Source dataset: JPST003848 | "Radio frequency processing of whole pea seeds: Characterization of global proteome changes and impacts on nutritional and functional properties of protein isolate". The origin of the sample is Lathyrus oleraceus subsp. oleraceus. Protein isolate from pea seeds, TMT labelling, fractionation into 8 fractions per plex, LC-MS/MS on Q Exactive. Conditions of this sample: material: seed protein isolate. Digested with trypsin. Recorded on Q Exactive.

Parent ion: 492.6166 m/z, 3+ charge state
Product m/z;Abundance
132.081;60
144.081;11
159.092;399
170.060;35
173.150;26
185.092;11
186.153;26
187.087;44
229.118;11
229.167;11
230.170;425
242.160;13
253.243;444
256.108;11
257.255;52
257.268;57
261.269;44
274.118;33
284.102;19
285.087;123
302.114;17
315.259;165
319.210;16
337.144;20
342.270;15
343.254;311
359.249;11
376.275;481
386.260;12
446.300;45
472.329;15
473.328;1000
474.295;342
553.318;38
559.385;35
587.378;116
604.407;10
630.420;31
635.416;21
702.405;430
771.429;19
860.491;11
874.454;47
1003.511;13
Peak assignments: 376.275 -> y1 +K[TMT6plex] | 473.328 -> y2 +P | 343.254 -> b1 +[TMT6plex]-I | 474.295 -> b2 +M | 587.378 -> b3 +L | 702.405 -> b4 +D | 1003.511 -> b6 +WD | 359.249 -> y1-NH3 | 315.259 -> a1 | 446.300 -> a2 | 559.385 -> a3 | 229.118 -> internal LD | 274.118 -> internal DW-CO | 302.114 -> internal DW | 159.092 -> imm. W | 230.170 -> cleaved tag
Rank 1: [TMT6plex]-IMLDWDPK[TMT6plex]
Estimated probability: 0.99
Modifications: a TMT 6/10/11-plex tag on the N-terminus and a TMT 6/10/11-plex tag on K8; Chemical formula: C63[13C]8H112N12[15N]2O17S; Calculated mass: 1474.8260 Da; Error: +1.4 ppm; Bond coverage: 6 of 7; Order not shown by the fragments: W5-D6